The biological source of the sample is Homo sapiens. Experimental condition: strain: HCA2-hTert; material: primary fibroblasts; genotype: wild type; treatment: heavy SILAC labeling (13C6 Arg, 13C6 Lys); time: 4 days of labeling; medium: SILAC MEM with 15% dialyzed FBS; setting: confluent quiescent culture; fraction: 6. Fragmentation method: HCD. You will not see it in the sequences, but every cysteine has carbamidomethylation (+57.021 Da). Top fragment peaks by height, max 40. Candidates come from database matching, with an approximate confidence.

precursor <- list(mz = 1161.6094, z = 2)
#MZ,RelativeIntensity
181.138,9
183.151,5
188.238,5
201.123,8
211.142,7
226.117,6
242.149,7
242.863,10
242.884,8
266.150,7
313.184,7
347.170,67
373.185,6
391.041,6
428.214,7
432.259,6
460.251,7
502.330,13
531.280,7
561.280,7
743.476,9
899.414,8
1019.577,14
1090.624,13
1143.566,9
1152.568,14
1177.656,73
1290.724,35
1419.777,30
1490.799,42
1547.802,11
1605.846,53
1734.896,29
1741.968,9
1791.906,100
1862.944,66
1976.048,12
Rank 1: FAQLAGEDAEISAFELQTILR
Estimated confidence: 99%
Next best: none found
Modifications: none
Formula: C104H164N26O34
Precursor mass error: +6.0 ppm
Cleavages seen: 13 of 20
Source protein: Calpain-2 catalytic subunit (CAPN2, P17655)
Location: 538-558
Species: Homo sapiens
Order not fixed by the main ion series: F1-Q3, F14-E15, L16-Q17, T18-R21
Matched peaks: [(201.123, "internal IS"), (242.149, "internal QL"), (313.184, "internal AQL"), (347.170, "b3+"), (432.259, "a4+"), (460.251, "b4+"), (502.330, "y4+"), (743.476, "y6+"), (1019.577, "y8+"), (1090.624, "y9+"), (1177.656, "y10+"), (1290.724, "y11+"), (1419.777, "y12+"), (1490.799, "y13+"), (1605.846, "y14+"), (1734.896, "y15+"), (1791.906, "y16+"), (1862.944, "y17+"), (1976.048, "y18+")]